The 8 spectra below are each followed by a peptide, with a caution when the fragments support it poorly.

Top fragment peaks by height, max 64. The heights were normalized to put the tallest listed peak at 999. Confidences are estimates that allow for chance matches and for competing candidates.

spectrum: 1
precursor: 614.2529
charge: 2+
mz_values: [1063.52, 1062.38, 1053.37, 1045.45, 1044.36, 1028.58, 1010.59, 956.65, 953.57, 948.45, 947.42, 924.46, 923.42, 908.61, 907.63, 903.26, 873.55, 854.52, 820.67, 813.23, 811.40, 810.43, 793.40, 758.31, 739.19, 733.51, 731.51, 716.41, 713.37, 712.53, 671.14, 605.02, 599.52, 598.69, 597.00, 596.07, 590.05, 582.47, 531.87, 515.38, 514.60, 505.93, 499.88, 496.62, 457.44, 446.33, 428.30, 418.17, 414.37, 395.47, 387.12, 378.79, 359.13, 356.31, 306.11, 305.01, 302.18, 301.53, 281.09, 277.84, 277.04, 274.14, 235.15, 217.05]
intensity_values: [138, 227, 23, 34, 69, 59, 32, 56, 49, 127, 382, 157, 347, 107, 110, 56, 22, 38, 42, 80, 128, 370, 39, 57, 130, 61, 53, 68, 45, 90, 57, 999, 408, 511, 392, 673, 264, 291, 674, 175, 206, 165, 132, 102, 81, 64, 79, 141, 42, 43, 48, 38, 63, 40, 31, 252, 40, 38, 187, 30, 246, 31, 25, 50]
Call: (+26.02)-DYLAHSSM(+15.99)DF
Confidence in the match: 80%
Alternative assignments: none
Observed mass: 1226.491 Da
Assignments:
a2	277.04
y2	281.09
b2	305.01
b3	418.17
b9++	531.87
precursor-H2O++	605.02
y6	739.19
y7	810.43
y7 isotope	811.40
y8	923.42
y8 isotope	924.46
b8	947.42
b8 isotope	948.45
b9-H2O	1044.36
b9-H2O isotope	1045.45
b9	1062.38
b9 isotope	1063.52

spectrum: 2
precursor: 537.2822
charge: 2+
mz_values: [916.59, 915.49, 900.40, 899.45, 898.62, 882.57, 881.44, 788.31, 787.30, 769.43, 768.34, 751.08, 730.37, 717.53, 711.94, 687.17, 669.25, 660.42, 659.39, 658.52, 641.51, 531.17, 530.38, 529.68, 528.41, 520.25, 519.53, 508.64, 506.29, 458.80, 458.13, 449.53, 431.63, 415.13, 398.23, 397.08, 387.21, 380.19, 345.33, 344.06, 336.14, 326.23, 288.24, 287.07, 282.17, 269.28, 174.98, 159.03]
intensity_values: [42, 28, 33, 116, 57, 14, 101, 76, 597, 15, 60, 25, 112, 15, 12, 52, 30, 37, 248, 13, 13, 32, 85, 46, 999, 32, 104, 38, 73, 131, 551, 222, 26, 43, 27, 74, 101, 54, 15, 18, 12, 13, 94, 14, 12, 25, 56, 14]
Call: GTQGAEE(+14.02)VLR
Confidence in the match: 85%
Alternative assignments: none
PTMs: methylation on E7 | Calculated monoisotopic mass: 1072.5513 Da | Error: -1.3 ppm | Bonds covered: 9 of 9 | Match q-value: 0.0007 | Protein's organism: Homo sapiens | Observed mass: 1072.550 Da
Assignments:
y1	174.98
y2	288.24
y3	387.21
b5-H2O	397.08
b5	415.13
y8++	458.13
y9++	508.64
precursor-H2O++	528.41
y4	530.38
y5	659.39
y5 isotope	660.42
b7-H2O	669.25
b7	687.17
y6	730.37
b8-H2O	768.34
y7	787.30
y7 isotope	788.31
b9-H2O	881.44
b9-H2O isotope	882.57
b9	899.45
b9 isotope	900.40
y8	915.49

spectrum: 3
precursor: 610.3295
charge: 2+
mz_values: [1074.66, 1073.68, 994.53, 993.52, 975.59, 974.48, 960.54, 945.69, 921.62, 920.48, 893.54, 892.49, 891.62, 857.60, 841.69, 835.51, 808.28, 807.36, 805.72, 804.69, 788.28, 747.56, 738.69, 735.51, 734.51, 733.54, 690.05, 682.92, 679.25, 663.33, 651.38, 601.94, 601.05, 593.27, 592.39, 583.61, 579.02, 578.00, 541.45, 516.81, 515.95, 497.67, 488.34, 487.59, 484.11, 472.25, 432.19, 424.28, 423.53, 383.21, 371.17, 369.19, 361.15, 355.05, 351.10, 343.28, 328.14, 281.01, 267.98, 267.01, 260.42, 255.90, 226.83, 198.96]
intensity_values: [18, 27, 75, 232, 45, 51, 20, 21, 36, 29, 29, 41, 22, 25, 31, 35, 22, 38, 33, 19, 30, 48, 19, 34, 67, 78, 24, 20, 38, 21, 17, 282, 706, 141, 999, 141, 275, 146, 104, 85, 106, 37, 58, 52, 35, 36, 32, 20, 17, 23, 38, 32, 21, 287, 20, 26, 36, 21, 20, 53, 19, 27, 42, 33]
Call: (+26.02)-VTTGTSNTTAIK
Confidence in the match: 80%
Alternative assignments: none
Observed mass: 1218.644 Da
Assignments:
b3	328.14
y4	432.19
precursor-H2O++	601.05
b8	788.28
y8	835.51
y9	892.49
y9 isotope	893.54
b10	960.54
y10	993.52
y10 isotope	994.53
b11	1073.68
b11 isotope	1074.66

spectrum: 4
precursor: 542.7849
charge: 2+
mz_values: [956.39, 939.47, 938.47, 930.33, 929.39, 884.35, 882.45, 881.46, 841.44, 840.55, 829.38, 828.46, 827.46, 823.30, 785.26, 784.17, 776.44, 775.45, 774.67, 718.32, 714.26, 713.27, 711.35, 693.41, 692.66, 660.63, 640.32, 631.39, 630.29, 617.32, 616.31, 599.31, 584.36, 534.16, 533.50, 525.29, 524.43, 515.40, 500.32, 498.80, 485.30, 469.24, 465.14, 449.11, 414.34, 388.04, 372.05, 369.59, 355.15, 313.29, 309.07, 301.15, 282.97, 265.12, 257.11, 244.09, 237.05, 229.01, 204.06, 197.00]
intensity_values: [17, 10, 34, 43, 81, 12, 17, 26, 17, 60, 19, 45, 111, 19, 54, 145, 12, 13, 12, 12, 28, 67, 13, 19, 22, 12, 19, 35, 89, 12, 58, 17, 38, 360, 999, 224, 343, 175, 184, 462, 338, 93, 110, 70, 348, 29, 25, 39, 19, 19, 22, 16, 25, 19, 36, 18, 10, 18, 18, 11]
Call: unidentified
Observed mass: 1083.555 Da

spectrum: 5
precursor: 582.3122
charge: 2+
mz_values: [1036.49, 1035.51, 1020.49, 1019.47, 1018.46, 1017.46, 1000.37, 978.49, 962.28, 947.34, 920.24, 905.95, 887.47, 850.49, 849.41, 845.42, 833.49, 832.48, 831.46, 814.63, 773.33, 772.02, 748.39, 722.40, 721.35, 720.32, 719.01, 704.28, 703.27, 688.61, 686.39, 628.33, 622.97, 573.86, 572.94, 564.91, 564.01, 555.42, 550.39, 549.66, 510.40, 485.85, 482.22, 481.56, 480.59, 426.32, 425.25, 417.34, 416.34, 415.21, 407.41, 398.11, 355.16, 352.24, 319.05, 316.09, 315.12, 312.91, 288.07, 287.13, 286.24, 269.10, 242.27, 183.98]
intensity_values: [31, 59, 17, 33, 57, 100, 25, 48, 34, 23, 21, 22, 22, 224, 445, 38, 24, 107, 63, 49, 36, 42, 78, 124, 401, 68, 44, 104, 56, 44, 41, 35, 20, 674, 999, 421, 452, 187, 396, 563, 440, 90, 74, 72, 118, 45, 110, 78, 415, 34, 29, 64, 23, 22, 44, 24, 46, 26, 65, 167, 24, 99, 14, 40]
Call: GSGIQW(+3.99)DLRK
Confidence in the match: 90%
Alternative assignments: none
PTMs: oxidation to kynurenine on W6 | Calculated monoisotopic mass: 1162.6095 Da | Error: +0.3 ppm | Bonds covered: 5 of 9 | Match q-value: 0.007 | Protein's organism: Homo sapiens | Observed mass: 1162.610 Da
Assignments:
b3-H2O	183.98
y2-NH3	286.24
a4	287.13
b4	315.12
a5	415.21
y3	416.34
y3 isotope	417.34
y6++ or b5-H2O	425.25
y8++	510.40
precursor-H2O++	572.94
y5-H2O	703.27
y5-NH3	704.28
a7	720.32
y5	721.35
y5 isotope	722.40
b7	748.39
y6-H2O	831.46
y6-NH3	832.48
y6-NH3 isotope	833.49
y6	849.41
y6 isotope	850.49
b9-NH3	1000.37
b9	1017.46
b9 isotope	1018.46

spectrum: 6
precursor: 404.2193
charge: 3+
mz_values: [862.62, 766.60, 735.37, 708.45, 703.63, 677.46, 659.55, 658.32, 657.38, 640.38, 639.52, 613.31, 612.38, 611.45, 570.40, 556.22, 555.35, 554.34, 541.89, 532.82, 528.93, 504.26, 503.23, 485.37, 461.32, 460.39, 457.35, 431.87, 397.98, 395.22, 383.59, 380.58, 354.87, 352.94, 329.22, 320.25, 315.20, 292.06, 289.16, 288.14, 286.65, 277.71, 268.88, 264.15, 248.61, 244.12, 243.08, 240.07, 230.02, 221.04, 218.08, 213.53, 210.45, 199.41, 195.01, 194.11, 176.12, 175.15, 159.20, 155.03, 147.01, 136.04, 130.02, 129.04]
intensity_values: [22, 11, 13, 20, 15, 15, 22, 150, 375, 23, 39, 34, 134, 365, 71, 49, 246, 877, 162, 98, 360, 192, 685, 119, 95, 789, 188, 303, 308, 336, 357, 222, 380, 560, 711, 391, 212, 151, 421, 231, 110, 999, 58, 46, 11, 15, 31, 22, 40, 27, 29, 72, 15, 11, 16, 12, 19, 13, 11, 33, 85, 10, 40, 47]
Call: (+26.02)-AGHGPGPGPGRPK
Confidence in the match: 85%
Alternative assignments: none
PTMs: an acetaldehyde adduct on the N-terminus | Calculated monoisotopic mass: 1209.6367 Da | Error: -0.5 ppm | Bonds covered: 9 of 12 | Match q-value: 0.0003 | Protein's organism: Homo sapiens | Observed mass: 1209.636 Da
Assignments:
y1-H2O	129.04
y1 or b3++	147.01
b2	155.03
a3	264.15
y5++	277.71
b3 or b7-H2O++	292.06
b8-H2O++	320.25
b8++	329.22
y11+++	352.94
y7++	354.87
y8++	383.59
y9++	431.87
y4	457.35
y10++	460.39
b6	503.23
b6 isotope	504.26
y11++	528.93
b12++	532.82
y5	554.34
y5 isotope	555.35
y6	611.45
y6 isotope	612.38
b8	657.38
b8 isotope	658.32
y7	708.45
y9	862.62

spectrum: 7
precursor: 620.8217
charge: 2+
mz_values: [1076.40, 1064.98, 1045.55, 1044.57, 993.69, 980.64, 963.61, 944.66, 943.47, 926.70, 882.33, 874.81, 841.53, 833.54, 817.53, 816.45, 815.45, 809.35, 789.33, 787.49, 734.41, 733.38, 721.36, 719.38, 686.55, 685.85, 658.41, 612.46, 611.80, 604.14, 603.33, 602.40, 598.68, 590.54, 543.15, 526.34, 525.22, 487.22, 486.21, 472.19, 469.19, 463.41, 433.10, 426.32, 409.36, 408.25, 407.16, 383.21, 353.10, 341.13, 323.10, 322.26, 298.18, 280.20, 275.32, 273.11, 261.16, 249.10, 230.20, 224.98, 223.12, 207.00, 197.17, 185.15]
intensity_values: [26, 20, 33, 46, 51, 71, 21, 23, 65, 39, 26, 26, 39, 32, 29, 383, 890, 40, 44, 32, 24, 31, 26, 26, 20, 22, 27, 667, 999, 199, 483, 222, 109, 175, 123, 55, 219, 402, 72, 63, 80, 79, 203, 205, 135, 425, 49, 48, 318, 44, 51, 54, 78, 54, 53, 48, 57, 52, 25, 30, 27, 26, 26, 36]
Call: (+26.02)-LGTQPYFFNK
Confidence in the match: 80%
Alternative assignments: none
Observed mass: 1239.629 Da
Assignments:
b2	197.17
y2	261.16
b3-H2O	280.20
b3	298.18
y3	408.25
y3 isotope	409.36
b4	426.32
precursor-H2O++	611.80
a6	658.41
y6	815.45
y6 isotope	816.45
b7	833.54
y7	943.47
y7 isotope	944.66
b8	980.64
y8	1044.57
y8 isotope	1045.55

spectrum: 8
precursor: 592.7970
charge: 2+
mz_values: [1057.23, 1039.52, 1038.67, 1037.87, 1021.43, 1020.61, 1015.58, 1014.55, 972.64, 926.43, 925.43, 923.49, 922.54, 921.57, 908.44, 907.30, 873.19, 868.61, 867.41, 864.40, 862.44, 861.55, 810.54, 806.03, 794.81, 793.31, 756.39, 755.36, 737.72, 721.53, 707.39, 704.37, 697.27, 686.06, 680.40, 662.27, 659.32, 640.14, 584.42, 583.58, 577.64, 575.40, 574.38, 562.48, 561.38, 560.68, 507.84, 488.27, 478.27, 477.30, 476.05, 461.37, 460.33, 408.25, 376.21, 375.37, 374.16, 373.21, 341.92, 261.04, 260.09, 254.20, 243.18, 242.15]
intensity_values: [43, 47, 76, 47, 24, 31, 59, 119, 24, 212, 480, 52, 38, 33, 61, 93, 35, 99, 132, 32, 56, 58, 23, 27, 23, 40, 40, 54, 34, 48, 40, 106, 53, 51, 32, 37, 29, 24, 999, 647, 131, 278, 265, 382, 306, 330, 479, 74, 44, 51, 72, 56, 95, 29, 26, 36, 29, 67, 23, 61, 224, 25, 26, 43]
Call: (+42.01)-KM(+15.99)YSEIDIK
Confidence in the match: 90%
Alternative assignments: none
PTMs: acetylation on the N-terminus and oxidation on M2 | Calculated monoisotopic mass: 1183.5795 Da | Error: -0.0 ppm | Bonds covered: 5 of 8 | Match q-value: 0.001 | Protein's organism: Homo sapiens | Observed mass: 1183.579 Da
Assignments:
y2-H2O	242.15
y2	260.09
y4	488.27
y8++	507.84
precursor-H2O++	583.58
b5	697.27
y6	704.37
b6-NH3	793.31
y7	867.41
b7-H2O	907.30
b7	925.43
b7 isotope	926.43
y8	1014.55
y8 isotope	1015.58

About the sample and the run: The material is from Homo sapiens. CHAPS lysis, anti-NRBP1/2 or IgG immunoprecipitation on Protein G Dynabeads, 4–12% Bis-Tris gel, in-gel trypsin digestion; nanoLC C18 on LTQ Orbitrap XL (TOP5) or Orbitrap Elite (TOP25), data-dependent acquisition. The protease used was trypsin. Fragment m/z values are accurate only to about 0.5.